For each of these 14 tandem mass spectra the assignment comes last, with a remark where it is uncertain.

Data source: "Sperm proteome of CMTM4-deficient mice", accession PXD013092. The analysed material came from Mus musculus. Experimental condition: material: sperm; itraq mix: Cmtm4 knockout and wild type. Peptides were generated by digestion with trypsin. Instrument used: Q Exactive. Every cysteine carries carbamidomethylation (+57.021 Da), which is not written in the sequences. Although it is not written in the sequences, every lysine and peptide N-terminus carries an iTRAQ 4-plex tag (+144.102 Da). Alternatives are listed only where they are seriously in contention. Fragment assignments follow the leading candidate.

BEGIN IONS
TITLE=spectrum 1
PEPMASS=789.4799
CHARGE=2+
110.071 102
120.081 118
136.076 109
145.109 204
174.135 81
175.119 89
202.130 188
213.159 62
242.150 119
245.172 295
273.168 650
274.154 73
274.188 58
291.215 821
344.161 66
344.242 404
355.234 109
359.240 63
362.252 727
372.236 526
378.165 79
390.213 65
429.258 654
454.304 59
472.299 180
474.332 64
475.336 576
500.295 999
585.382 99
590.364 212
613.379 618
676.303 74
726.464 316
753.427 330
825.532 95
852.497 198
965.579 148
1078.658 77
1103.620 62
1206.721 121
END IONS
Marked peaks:
imm. Y 136.076
intact tag 145.109
a1+ 174.135
b1+ 202.130
internal LV 213.159
internal GAL 242.150
a2+ 245.172
b2+ 273.168
y1-NH3+ 274.188
y1+ 291.215
a3+ 344.242
internal GALL 355.234
y2+ 362.252
b3+ 372.236
internal VYD 378.165
b4+ 429.258
a5+ 472.299
y3+ 475.336
b5+ 500.295
a6+ 585.382
y4+ 590.364
b6+ 613.379
b7+ 726.464
y5+ 753.427
b8+ 825.532
y6+ 852.497
y7+ 965.579
y8+ 1078.658
b10+ 1103.620
y10+ 1206.721
What it could be: {"GAVGALLVYDIAK": 0.99}
Precursor mass error: +1.3 ppm
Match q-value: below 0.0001

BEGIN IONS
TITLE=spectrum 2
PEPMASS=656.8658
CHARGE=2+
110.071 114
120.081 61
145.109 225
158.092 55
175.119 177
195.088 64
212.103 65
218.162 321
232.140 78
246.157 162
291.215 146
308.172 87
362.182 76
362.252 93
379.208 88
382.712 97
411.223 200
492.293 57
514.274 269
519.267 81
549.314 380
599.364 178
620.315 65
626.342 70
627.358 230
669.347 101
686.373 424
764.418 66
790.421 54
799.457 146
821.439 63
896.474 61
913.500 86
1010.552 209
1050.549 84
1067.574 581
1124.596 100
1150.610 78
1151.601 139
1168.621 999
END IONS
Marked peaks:
imm. H 110.071
imm. F 120.081
intact tag 145.109
y1-NH3+ 158.092
y1+ 175.119
internal HG 195.088
internal PN 212.103
a1+ 218.162
y2+ 232.140
b1+ 246.157
internal LHG 308.172
y3-NH3+ 362.182
y3+ 379.208
b6++ 382.712
b7++ 411.223
y4+ 492.293
b4+ 514.274
internal PNLHG 519.267
y5+ 549.314
a5+ 599.364
b5+ 627.358
y6-NH3+ 669.347
y6+ 686.373
b6+ 764.418
y7+ 799.457
b7+ 821.439
y8-NH3+ 896.474
y8+ 913.500
y9+ 1010.552
y10-NH3+ 1050.549
y10+ 1067.574
What it could be: {"TGPNLHGLFGR": 0.99}
Precursor mass error: +0.1 ppm
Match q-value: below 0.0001

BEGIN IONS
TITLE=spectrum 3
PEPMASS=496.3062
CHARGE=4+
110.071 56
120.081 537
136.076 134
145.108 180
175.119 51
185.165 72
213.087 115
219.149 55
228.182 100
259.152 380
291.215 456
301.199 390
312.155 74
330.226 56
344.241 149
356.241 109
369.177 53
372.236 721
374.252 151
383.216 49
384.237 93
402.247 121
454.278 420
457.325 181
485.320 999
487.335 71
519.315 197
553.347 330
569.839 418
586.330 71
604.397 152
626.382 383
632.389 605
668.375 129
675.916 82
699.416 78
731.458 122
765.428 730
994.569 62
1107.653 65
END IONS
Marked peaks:
imm. F 120.081
imm. Y 136.076
intact tag 145.108
internal PD 213.087
b1+ 259.152
y1+ 291.215
internal PDV 312.155
a2+ 344.241
internal TK-H2O 356.241
b2+ 372.236
internal TK 374.252
y5++ 383.216
y2+ 454.278
a3+ 457.325
b3+ 485.320
internal ITK 487.335
y6++ 519.315
y3+ 553.347
y7++ 569.839
internal TKPD 586.330
a4+ 604.397
y8++ 626.382
b4+ 632.389
y4+ 668.375
y9++ 675.916
b5+ 731.458
y5+ 765.428
What it could be: {"NILFVITKPDVYK": 0.99}
Precursor mass error: -1.0 ppm
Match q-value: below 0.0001

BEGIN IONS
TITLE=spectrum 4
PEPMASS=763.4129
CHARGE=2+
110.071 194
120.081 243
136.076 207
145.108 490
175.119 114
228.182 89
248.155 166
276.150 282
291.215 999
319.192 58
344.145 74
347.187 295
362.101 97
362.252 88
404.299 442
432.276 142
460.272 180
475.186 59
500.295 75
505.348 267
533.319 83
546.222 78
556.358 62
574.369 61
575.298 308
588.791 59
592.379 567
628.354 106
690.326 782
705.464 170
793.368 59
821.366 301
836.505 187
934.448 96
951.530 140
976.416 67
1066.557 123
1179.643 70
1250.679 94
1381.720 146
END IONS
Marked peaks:
intact tag 145.108
a1+ 248.155
b1+ 276.150
y1+ 291.215
a2+ 319.192
internal LDD 344.145
b2+ 347.187
internal DDM 362.101
y2+ 404.299
a3+ 432.276
b3+ 460.272
internal LDDM 475.186
y3+ 505.348
y4-H2O+ 574.369
b4+ 575.298
y4+ 592.379
b5+ 690.326
y5+ 705.464
a6+ 793.368
b6+ 821.366
y6+ 836.505
b7+ 934.448
y7+ 951.530
y8+ 1066.557
y9+ 1179.643
y10+ 1250.679
What it could be: {"MALDDMISTLK": 0.99}
Precursor mass error: -1.5 ppm
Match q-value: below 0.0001

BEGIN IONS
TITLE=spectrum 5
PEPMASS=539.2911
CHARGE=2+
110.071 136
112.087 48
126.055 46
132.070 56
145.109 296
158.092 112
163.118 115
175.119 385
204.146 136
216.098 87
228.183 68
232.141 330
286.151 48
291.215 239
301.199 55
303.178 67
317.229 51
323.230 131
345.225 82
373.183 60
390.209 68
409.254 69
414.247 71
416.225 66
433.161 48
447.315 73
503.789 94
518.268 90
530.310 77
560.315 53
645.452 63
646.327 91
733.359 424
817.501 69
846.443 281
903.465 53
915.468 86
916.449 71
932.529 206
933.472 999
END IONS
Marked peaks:
imm. R-NH3 112.087
intact tag 145.109
y1-NH3+ 158.092
y1+ 175.119
a1+ 204.146
internal SQ 216.098
b1+ 232.141
y3-NH3+ 286.151
y3+ 303.178
a2+ 317.229
b2+ 345.225
y4-NH3+ 373.183
y4+ 390.209
b3-H2O+ 414.247
y5+ 518.268
b4+ 560.315
y6+ 646.327
y7+ 733.359
y8+ 846.443
b8+ 903.465
What it could be: {"SISQQSGAR": 0.99}
Precursor mass error: -1.8 ppm
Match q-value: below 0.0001

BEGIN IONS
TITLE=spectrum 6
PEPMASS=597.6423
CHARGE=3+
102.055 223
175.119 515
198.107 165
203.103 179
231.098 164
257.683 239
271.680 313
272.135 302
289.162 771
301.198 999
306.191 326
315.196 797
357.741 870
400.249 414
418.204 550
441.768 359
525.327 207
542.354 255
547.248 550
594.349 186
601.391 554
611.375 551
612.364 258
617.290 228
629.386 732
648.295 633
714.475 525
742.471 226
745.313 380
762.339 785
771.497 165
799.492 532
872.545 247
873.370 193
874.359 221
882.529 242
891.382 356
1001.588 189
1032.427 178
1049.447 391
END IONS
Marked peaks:
imm. E 102.055
y1+ 175.119
internal TE-CO 203.103
internal TE 231.098
b3++ 271.680
y2-NH3+ 272.135
y2+ 289.162
b4-H2O++ 306.191
b4++ 315.196
b6++ 400.249
y3+ 418.204
b7-H2O++ 441.768
b3-NH3+ 525.327
b3+ 542.354
y4+ 547.248
a4+ 601.391
b4-H2O+ 611.375
b4-NH3+ 612.364
b4+ 629.386
y5+ 648.295
a5+ 714.475
b5+ 742.471
y6-NH3+ 745.313
y6+ 762.339
a6+ 771.497
b6+ 799.492
y7-H2O+ 873.370
y7-NH3+ 874.359
b7-H2O+ 882.529
y7+ 891.382
y9-NH3+ 1032.427
y9+ 1049.447
What it could be: {"RLQSIGTENTEENR": 0.99}
Precursor mass error: +0.6 ppm
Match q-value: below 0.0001

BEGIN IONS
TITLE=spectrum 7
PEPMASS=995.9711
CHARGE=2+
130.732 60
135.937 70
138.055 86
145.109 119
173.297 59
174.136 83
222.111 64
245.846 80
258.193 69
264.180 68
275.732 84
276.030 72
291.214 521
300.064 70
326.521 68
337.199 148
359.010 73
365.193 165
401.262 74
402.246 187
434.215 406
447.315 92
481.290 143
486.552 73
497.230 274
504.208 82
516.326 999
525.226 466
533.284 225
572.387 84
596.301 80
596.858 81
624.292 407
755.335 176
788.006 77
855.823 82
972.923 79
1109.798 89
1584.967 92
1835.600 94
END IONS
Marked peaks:
intact tag 145.109
a1+ 174.136
y1+ 291.214
a2+ 337.199
b2+ 365.193
y2-H2O+ 401.262
y2-NH3+ 402.246
a3+ 497.230
y3+ 516.326
b3+ 525.226
a4+ 596.301
b4+ 624.292
b5+ 755.335
What it could be: {"GYCVMQGYWGEPQK": 0.90}
Precursor mass error: -2.2 ppm
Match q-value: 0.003

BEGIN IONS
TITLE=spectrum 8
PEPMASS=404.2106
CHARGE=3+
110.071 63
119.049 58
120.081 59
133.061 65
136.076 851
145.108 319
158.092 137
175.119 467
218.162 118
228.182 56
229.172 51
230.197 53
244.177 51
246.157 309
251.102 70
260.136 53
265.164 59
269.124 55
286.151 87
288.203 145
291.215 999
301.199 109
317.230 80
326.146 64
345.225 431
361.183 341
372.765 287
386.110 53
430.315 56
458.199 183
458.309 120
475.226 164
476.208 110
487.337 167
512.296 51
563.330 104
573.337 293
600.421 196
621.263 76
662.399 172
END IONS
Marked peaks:
imm. Y 136.076
intact tag 145.108
y1-NH3+ 158.092
y1+ 175.119
a1+ 218.162
b1+ 246.157
y2-H2O+ 286.151
a2+ 317.230
b2+ 345.225
y3+ 361.183
a3+ 430.315
y4-NH3+ 458.199
b3+ 458.309
y4+ 475.226
b4+ 573.337
y5-NH3+ 621.263
What it could be: {"TVIDYNGER": 0.99}
Precursor mass error: -1.0 ppm
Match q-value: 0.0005

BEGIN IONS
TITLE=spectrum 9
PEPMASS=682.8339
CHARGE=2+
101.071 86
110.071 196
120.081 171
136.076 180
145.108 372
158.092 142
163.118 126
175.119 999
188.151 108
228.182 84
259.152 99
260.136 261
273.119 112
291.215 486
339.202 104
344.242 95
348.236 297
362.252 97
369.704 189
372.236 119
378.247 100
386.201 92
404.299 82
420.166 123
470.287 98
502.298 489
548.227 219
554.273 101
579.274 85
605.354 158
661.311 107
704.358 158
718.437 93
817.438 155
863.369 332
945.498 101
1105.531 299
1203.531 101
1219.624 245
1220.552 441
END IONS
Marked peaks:
imm. F 120.081
imm. Y 136.076
intact tag 145.108
y1+ 291.215
y2+ 348.236
b3+ 554.273
What it could be: {"FFDANYDGK": 0.55, "M(+15.99)LVTPENEDR selected as M+1": 0.05}
More than one sequence is compatible with the scan.

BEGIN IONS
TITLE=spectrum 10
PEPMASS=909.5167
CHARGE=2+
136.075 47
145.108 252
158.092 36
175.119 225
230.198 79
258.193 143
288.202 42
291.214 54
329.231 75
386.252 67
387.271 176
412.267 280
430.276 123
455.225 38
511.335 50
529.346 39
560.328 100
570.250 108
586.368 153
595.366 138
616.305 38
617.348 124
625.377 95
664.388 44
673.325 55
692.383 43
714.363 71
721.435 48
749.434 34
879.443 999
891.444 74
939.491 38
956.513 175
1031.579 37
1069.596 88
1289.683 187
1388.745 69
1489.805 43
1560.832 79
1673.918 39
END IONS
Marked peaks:
imm. Y 136.075
intact tag 145.108
y1-NH3+ 158.092
y1+ 175.119
a1+ 230.198
b1+ 258.193
y2+ 288.202
b2+ 329.231
y3+ 387.271
b3-H2O+ 412.267
b3+ 430.276
internal PTQQ 455.225
b4-H2O+ 511.335
b4+ 529.346
internal PTQQD 570.250
b5+ 586.368
a6+ 721.435
b6+ 749.434
y8-NH3+ 939.491
y8+ 956.513
y9+ 1069.596
y11+ 1289.683
y12+ 1388.745
y13+ 1489.805
y14+ 1560.832
What it could be: {"IATVGYLPTQQDVLR": 0.99}
Precursor mass error: +1.1 ppm
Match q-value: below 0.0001

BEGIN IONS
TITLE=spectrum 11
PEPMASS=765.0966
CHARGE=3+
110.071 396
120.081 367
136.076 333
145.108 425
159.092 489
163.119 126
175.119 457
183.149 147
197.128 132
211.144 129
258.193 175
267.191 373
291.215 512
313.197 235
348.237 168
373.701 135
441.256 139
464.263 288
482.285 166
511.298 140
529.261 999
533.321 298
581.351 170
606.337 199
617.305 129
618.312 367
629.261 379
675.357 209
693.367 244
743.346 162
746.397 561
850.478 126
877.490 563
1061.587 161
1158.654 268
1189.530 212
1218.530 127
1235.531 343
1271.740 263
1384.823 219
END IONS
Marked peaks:
imm. F 120.081
imm. Y 136.076
intact tag 145.108
b3-H2O+ 441.256
y5+ 529.261
internal PYK 533.321
b4+ 606.337
b5-H2O+ 675.357
b5+ 693.367
b6-H2O+ 746.397
b7+ 877.490
What it could be: {"VNTFSALLLEPYKPPSTQ": 0.90}
Precursor mass error: +3.1 ppm
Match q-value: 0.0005

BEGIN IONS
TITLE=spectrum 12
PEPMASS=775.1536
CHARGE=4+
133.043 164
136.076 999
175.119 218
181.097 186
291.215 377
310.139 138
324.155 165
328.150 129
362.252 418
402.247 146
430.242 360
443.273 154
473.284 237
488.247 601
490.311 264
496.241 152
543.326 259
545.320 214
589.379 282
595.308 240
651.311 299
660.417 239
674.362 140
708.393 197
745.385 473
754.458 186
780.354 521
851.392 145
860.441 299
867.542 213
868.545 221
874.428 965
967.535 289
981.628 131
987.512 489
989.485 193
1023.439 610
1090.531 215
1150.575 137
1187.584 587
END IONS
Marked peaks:
imm. C(cam) 133.043
imm. Y 136.076
y1+ 291.215
internal PET-H2O 310.139
internal PPE 324.155
internal PET 328.150
y2+ 362.252
a3+ 402.247
b3+ 430.242
y3-NH3+ 473.284
y3+ 490.311
internal PPETA 496.241
b4+ 543.326
y4+ 589.379
internal PPETAV 595.308
y5+ 660.417
b6+ 745.385
b7+ 874.428
y8+ 967.535
b8+ 987.512
b9+ 1150.575
What it could be: {"DGILSDEIYCPPETAVLLGSYAVQAK": 0.90}
Precursor mass error: -2.6 ppm
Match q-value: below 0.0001

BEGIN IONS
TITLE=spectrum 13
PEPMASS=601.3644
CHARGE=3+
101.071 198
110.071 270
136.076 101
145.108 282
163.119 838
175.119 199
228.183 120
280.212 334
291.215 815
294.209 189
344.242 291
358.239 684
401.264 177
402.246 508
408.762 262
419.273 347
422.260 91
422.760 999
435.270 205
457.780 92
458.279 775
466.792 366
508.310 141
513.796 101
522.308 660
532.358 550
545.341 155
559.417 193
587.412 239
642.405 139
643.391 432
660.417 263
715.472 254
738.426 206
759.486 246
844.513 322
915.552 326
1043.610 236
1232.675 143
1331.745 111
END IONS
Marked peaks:
imm. Q 101.071
intact tag 145.108
y1+ 291.215
b3++ 294.209
b4++ 358.239
y2-H2O+ 401.264
y2-NH3+ 402.246
y2+ 419.273
b5++ 422.760
b6++ 458.279
b7-NH3++ 513.796
b7++ 522.308
y3+ 532.358
a3+ 559.417
b3+ 587.412
y4-H2O+ 642.405
y4-NH3+ 643.391
y4+ 660.417
b4+ 715.472
y5+ 759.486
b5+ 844.513
b6+ 915.552
b7+ 1043.610
What it could be: {"KGIQEAQVQLQK": 0.99}
Precursor mass error: -4.1 ppm
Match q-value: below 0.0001

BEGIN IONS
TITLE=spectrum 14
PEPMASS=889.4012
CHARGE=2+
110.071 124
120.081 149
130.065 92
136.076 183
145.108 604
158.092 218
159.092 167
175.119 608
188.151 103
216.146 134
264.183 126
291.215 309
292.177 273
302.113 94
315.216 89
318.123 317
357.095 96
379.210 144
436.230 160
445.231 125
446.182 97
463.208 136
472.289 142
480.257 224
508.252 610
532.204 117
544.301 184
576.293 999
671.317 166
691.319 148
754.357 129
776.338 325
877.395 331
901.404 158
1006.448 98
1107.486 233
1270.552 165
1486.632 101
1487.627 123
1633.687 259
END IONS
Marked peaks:
imm. F 120.081
imm. Y 136.076
intact tag 145.108
y1-NH3+ 158.092
imm. W 159.092
y1+ 175.119
a1+ 264.183
b1+ 292.177
internal WD 302.113
y2-NH3+ 318.123
b2+ 379.210
y3-NH3+ 446.182
y3+ 463.208
a3+ 480.257
b3+ 508.252
internal TEWD 532.204
y4+ 576.293
b4+ 671.317
y5+ 691.319
b5-H2O+ 754.357
y6+ 877.395
b6+ 901.404
y7+ 1006.448
y8+ 1107.486
y9+ 1270.552
y11+ 1486.632
y11+ M+1 1487.627
What it could be: {"FSEYTEWDLQCR": 0.99}
Precursor mass error: -1.2 ppm
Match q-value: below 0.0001